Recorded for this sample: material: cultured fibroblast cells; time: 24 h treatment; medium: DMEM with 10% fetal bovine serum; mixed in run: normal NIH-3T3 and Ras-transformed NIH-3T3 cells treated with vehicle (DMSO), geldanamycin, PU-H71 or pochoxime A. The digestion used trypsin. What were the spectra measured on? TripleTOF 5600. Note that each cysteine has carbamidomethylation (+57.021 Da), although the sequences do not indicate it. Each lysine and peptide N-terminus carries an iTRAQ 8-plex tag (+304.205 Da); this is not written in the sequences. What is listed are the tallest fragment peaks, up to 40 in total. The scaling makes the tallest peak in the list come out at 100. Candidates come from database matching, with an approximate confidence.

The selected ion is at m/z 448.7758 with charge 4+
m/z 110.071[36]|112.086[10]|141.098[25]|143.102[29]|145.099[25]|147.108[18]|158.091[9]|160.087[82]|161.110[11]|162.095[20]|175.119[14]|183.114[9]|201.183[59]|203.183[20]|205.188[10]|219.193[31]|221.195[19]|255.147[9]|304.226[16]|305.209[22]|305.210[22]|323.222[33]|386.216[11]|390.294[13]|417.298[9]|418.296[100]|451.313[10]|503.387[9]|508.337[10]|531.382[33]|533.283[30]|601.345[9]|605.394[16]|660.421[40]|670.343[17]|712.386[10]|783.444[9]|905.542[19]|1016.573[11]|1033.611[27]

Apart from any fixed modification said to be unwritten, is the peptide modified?
Modifications to report: none.

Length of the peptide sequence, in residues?
It has 11 residues.

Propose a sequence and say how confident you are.
LLEVQGSRPGK
ID confidence: 99%
Could also be: none in contention

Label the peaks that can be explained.
y1 +K 451.313
y2 +G 508.337
y3 +P 605.394
y6 +GSR 905.542
y7 +Q 1033.611
b1 +L 418.296
b2 +L 531.382
b3 +E 660.421
y7-NH3 1016.573
a1 390.294
a2 503.387
Imm-R-NH3 112.086
whole tag 305.210

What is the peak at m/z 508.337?
That peak, m/z 508.337, is y2: the last 2 residues (GK), charge 1+.